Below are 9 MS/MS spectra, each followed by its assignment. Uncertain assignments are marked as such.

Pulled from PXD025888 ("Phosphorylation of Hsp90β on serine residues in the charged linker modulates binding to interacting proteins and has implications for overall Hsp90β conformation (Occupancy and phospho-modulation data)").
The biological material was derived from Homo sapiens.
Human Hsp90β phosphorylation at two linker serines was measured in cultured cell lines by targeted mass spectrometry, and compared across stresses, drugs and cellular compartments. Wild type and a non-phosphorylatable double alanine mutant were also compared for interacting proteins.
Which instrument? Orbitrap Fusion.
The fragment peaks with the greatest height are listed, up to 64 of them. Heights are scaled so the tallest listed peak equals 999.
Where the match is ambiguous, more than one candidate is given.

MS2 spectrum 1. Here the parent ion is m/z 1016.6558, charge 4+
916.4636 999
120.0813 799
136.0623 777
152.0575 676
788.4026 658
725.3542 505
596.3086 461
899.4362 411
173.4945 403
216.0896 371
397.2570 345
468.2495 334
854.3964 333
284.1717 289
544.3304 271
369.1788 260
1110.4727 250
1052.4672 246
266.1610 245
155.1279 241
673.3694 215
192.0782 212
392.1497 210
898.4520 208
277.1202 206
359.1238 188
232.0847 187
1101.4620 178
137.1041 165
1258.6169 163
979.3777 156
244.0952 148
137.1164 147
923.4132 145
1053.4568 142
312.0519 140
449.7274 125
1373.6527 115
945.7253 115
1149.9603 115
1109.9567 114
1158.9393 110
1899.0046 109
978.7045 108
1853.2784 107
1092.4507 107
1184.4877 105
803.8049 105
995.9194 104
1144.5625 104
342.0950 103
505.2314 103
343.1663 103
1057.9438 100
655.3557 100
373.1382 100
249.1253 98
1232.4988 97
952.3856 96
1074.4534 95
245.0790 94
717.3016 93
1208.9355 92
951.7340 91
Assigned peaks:
155.13	y1
284.17	y2
397.26	y3
544.33	y4
673.37	y5
788.40	y6
916.46	y7
1144.56	y9
1258.62	y10
1373.65	y11
1232.50	y31+++
369.18	b3
468.25	b4
596.31	b5
725.35	b6
854.40	b7
137.12	y1-H2O
266.16	y2-H2O
655.36	y5-H2O
898.45	y7-H2O
899.44	y7-NH3
449.73	y7-H2O++
923.41	b8-H3PO4
1052.47	b9-H3PO4
1158.94	b21-H3PO4++
244.10	NE internal
245.08	ED internal
249.13	FE-CO internal
277.12	FE internal
343.17	DVQ internal
359.12	EDN internal
373.14	QDE internal
392.15	FED internal
505.23	DEFL internal
120.08	immonium F
1053.46	b9-H3PO4 M+1
Possible sequences: {"R[+10.0083]SDVQEES[+79.9663]EGS[+79.9663]DTDDNK[+8.0142]DSAAFEDNEVQDEFLEK[+8.0142]": "speculative, 35%", "R[+10.0083]SDVQEES[+79.9663]EGSDTDDNK[+8.0142]DS[+79.9663]AAFEDNEVQDEFLEK[+8.0142]": "speculative, 30%", "R[+10.0083]SDVQEESEGS[+79.9663]DTDDNK[+8.0142]DS[+79.9663]AAFEDNEVQDEFLEK[+8.0142]": "speculative, 10%", "R[+10.0083]SDVQEES[+79.9663]EGSDT[+79.9663]DDNK[+8.0142]DSAAFEDNEVQDEFLEK[+8.0142]": "speculative, 10%"}
Same sequence; the site is what is uncertain.
Taxon: Homo sapiens
Measured neutral mass: 4062.594 Da

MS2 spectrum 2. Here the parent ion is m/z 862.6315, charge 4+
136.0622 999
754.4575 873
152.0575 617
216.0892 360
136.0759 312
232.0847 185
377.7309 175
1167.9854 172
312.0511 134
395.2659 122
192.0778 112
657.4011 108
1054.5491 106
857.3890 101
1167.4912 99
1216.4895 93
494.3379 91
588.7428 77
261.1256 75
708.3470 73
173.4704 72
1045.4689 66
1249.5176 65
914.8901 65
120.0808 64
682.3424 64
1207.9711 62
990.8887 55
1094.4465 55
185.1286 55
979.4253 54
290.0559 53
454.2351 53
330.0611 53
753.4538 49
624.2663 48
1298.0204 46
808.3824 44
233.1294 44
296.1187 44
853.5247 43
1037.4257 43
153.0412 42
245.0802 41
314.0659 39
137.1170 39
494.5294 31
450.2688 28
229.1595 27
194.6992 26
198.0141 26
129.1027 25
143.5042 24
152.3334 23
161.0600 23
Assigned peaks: no assignments
Possible sequences: unidentified
Measured neutral mass: 3446.497 Da

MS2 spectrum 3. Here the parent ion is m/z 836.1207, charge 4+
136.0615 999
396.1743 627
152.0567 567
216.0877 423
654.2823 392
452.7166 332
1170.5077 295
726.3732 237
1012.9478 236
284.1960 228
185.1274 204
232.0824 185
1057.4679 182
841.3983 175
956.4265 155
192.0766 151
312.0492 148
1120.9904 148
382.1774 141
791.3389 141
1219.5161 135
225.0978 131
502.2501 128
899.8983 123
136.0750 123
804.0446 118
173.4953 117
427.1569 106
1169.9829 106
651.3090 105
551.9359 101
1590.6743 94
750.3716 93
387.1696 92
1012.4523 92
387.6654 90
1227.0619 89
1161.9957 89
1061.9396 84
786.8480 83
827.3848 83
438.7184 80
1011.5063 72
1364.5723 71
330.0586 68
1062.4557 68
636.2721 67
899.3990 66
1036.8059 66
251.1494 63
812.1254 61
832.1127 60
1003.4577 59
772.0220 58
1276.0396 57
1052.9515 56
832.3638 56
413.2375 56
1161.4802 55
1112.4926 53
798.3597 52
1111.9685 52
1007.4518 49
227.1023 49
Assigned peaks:
185.13	y1
284.20	y2
413.24	y3
726.37	y6
841.40	y7
956.43	y8
1057.47	y9
1364.57	y12
1590.67	y14
1169.98	y20++
1219.52	y21++
1276.04	y22++
225.10	b2
427.16	b4
654.28	b6
791.34	b7
396.17	b7++
452.72	b8++
502.25	b9++
786.85	y14-H2O++
1120.99	y20-H3PO4++
1161.48	y20-NH3++
1227.06	y22-H3PO4++
636.27	b6-H2O
387.17	b7-H2O++
387.67	b7-NH3++
827.38	b15-H3PO4++
1052.95	b19-NH3++
227.10	PE internal
251.15	HL internal
136.08	immonium Y
1162.00	y20-NH3++ M+1
Possible sequences: {"HSSDINHLVTQGR[+10.0083]ES[+79.9663]PEGSYTDDANQEVR[+10.0083]": "good, 90%", "HSSDINHLVT[+79.9663]QGR[+10.0083]ESPEGSYTDDANQEVR[+10.0083]": "speculative, 5%"}
Same sequence; the site is what is uncertain.
PTMs: a heavy SILAC label on R13, phosphorylation on S15 and a heavy SILAC label on R29
Elemental formula: C120[13C]12H206N35[15N]8O56P
Precursor mass error: +1.2 ppm
Taxon: Homo sapiens
Measured neutral mass: 3340.454 Da

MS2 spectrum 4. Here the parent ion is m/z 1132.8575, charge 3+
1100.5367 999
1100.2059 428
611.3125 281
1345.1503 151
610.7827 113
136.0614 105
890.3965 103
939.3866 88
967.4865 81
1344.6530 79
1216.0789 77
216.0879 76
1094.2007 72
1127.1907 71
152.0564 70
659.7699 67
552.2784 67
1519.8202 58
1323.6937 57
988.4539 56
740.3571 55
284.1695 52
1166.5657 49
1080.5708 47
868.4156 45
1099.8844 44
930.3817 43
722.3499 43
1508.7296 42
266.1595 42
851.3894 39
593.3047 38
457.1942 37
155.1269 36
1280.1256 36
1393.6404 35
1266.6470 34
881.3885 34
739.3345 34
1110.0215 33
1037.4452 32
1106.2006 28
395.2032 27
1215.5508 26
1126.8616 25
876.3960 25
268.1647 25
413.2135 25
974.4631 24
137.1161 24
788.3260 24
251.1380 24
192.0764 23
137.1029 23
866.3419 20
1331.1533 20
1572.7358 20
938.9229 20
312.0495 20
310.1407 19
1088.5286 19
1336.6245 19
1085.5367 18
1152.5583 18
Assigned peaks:
155.13	y1
284.17	y2
413.21	y3
611.31	y5
740.36	y6
868.42	y7
967.49	y8
1080.57	y9
1323.69	y12
1519.82	y14
268.16	b2
866.34	b7
659.77	b11++
788.33	b13++
939.39	b16++
1037.45	b18++
1215.55	b22++
1393.64	b25++
137.12	y1-H2O
266.16	y2-H2O
395.20	y3-H2O
593.30	y5-H2O
722.35	y6-H2O
851.39	y7-NH3
1088.53	y20-H2O++
251.14	b2-NH3
552.28	b5-H3PO4
610.78	b11-H3PO4++
739.33	b13-H3PO4++
890.40	b16-H3PO4++
930.38	b16-H2O++
938.92	b17-H3PO4++
988.45	b18-H3PO4++
1110.02	b21-H3PO4++
1166.57	b22-H3PO4++
1216.08	b23-H3PO4++
1280.13	b24-H3PO4++
1344.65	b25-H3PO4++
1572.74	b29-H3PO4++
1100.21	parent-H3PO4+++
1126.86	parent-H2O+++
1127.19	parent-NH3+++
457.19	EPTE internal
1100.54	parent-H3PO4+++ M+1
1345.15	b25-H3PO4++ M+1
Possible sequences: {"TR[+10.0083]S[+79.9663]QSSER[+10.0083]GNDQESSQPVGSVIVQEPTEEK[+8.0142]": "tentative, 45%", "TR[+10.0083]SQS[+79.9663]SER[+10.0083]GNDQESSQPVGSVIVQEPTEEK[+8.0142]": "tentative, 40%", "TR[+10.0083]SQSS[+79.9663]ER[+10.0083]GNDQESSQPVGSVIVQEPTEEK[+8.0142]": "speculative, 15%"}
Same sequence; the site is what is uncertain.
Taxon: Homo sapiens
Measured neutral mass: 3395.551 Da

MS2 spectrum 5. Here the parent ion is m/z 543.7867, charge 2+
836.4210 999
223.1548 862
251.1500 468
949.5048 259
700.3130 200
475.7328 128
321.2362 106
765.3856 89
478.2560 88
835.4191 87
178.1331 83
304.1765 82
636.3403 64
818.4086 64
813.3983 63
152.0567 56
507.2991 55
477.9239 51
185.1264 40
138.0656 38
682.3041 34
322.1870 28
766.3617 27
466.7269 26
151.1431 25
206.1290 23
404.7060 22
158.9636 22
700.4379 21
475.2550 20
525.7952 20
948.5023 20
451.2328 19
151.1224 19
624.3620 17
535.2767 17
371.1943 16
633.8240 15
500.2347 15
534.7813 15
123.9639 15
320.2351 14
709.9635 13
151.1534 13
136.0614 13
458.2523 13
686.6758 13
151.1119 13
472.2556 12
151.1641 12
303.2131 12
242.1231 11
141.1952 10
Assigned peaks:
321.24	y2
507.30	y4
636.34	y5
765.39	y6
836.42	y7
949.50	y8
475.26	y8++
251.15	b2
322.19	b3
451.23	b4
466.73	b8++
818.41	y7-H2O
304.18	b3-H2O
223.15	a2
534.78	parent-H2O++
535.28	parent-NH3++
185.13	IA internal
Possible sequences: {"HIAEEADR[+10.0083]K[+8.0142]": "firm, 99%"}
PTMs: a heavy SILAC label on R8 and a heavy SILAC label on K9
Elemental formula: C32[13C]12H73N9[15N]6O16
Precursor mass error: +0.4 ppm
Measured neutral mass: 1085.559 Da

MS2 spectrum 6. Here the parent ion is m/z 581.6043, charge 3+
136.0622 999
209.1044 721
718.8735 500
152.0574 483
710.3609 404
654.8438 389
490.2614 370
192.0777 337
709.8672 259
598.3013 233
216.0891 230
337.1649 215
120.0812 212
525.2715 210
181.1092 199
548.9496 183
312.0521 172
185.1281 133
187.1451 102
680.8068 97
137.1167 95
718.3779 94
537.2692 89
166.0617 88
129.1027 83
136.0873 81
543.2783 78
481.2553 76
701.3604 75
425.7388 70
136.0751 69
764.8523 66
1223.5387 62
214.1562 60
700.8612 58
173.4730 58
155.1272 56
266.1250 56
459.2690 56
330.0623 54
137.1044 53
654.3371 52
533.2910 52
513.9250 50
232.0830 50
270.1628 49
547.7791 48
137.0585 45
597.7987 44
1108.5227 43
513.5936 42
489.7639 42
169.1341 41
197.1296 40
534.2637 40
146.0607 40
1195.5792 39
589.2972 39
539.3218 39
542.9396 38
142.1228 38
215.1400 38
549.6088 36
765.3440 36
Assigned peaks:
185.13	y1
539.32	y4
270.16	y4++
209.10	b2
337.16	b3
425.74	y7-H3PO4++
490.26	y8-H3PO4++
547.78	y9-H3PO4++
1195.58	y10-H3PO4
598.30	y10-H3PO4++
654.84	y11-H3PO4++
718.87	y12-H3PO4++
533.29	b5-H2O
534.26	b5-NH3
181.11	a2
548.95	parent-H3PO4+++
Possible sequences: {"AHQITDES[+79.9663]LESTR[+10.0083]R[+10.0083]": "good, 90%", "AHQITDESLES[+79.9663]TR[+10.0083]R[+10.0083]": "speculative, 5%"}
Same sequence; the site is what is uncertain.
PTMs: phosphorylation on S8, a heavy SILAC label on R13 and a heavy SILAC label on R14
Elemental formula: C54[13C]12H112N15[15N]8O29P
Precursor mass error: +0.7 ppm
Taxon: Homo sapiens
Measured neutral mass: 1741.791 Da

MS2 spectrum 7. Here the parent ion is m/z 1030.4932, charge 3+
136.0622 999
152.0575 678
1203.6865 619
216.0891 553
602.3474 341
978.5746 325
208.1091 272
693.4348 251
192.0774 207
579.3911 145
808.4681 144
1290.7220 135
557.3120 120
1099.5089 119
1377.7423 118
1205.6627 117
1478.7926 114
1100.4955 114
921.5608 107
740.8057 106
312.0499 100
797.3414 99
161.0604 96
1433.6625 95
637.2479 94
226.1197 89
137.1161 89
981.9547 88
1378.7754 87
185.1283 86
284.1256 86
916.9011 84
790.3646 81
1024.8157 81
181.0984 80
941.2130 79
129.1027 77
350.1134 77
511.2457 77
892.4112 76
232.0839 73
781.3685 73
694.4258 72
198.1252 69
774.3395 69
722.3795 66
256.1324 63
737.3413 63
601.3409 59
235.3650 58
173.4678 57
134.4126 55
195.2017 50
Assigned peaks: no assignments
Possible sequences: no confident match
Measured neutral mass: 3088.458 Da

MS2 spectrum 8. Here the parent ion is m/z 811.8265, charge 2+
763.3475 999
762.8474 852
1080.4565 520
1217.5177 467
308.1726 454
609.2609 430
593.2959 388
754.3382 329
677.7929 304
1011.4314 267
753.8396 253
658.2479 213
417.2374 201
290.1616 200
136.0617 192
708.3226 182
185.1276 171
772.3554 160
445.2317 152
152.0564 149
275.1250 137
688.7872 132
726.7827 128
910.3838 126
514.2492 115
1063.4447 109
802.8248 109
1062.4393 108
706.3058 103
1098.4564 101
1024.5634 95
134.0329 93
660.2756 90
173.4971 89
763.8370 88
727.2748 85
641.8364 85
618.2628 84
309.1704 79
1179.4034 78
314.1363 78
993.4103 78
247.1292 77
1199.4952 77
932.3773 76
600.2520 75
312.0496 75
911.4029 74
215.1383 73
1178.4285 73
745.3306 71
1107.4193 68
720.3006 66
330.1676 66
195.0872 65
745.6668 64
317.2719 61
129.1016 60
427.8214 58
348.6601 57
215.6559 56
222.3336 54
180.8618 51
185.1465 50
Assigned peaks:
185.13	y1
593.30	y5
708.32	y6
910.38	y8
1011.43	y9
1178.43	y10
658.25	y11++
726.78	y12++
308.17	b3
445.23	b4
993.41	y9-H2O
1080.46	y10-H3PO4
1217.52	y11-H3PO4
609.26	y11-H3PO4++
677.79	y12-H3PO4++
706.31	y13-H3PO4++
290.16	b3-H2O
514.25	b5-H3PO4
417.24	a4
762.85	parent-H3PO4++
802.82	parent-H2O++
195.09	GH internal
247.13	HH-CO internal
275.13	HH internal
309.17	b3 M+1
727.27	y12++ M+1
763.35	parent-H3PO4++ M+1
763.84	parent-H3PO4++ M+2
Possible sequences: {"IGHHS[+79.9663]TSDDSSAYR[+10.0083]": "good, 95%"}
PTMs: phosphorylation on S5 and a heavy SILAC label on R14
Elemental formula: C56[13C]6H94N17[15N]4O28P
Precursor mass error: -0.8 ppm
Taxon: Homo sapiens
Measured neutral mass: 1621.638 Da

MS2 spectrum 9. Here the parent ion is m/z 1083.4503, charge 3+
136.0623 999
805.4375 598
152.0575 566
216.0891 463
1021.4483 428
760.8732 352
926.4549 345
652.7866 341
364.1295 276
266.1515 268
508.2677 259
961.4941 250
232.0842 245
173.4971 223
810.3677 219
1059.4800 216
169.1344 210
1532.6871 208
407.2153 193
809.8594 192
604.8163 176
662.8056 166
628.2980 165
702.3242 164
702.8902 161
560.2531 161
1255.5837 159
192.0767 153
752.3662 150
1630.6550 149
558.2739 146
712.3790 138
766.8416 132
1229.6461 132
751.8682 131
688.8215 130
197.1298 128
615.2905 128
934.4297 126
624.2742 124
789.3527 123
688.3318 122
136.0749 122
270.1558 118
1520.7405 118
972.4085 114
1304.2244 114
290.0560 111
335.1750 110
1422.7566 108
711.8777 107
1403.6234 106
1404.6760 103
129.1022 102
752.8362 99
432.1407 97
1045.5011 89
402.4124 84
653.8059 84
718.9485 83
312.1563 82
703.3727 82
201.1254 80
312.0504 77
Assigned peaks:
270.16	y2
407.22	y3
508.27	y4
805.44	y7
1059.48	y9
1255.58	y11
628.30	y11++
809.86	y14++
201.13	b2
558.27	b5
615.29	b6
702.32	b7
789.35	b8
1630.66	b15
961.49	y9-H3PO4
662.81	y12-H3PO4++
1520.74	y14-H3PO4
760.87	y14-H3PO4++
934.43	b9-H2O
1021.45	b10-H3PO4
624.27	b12-H3PO4++
652.79	b13-H3PO4++
1403.62	b14-H3PO4
1532.69	b15-H3PO4
766.84	b15-H3PO4++
169.13	PV-CO internal
197.13	PV internal
364.13	PVS[+79.9663] internal
560.25	PVS[+79.9663]PV internal
136.07	immonium Y
810.37	y14++ M+1
Possible sequences: {"SLGYHGSSYS[+79.9663]PEGVEPVS[+79.9663]PVSS[+79.9663]PSLTHDK[+8.0142]": "good, 90%", "SLGYHGSS[+79.9663]YSPEGVEPVS[+79.9663]PVSS[+79.9663]PSLTHDK[+8.0142]": "speculative, 5%"}
Same sequence; the site is what is uncertain.
PTMs: phosphorylation on S10, phosphorylation on S18, phosphorylation on S22 and a heavy SILAC label on K29
Elemental formula: C125[13C]6H201N32[15N]2O56P3
Precursor mass error: +0.3 ppm
Taxon: Homo sapiens
Measured neutral mass: 3247.329 Da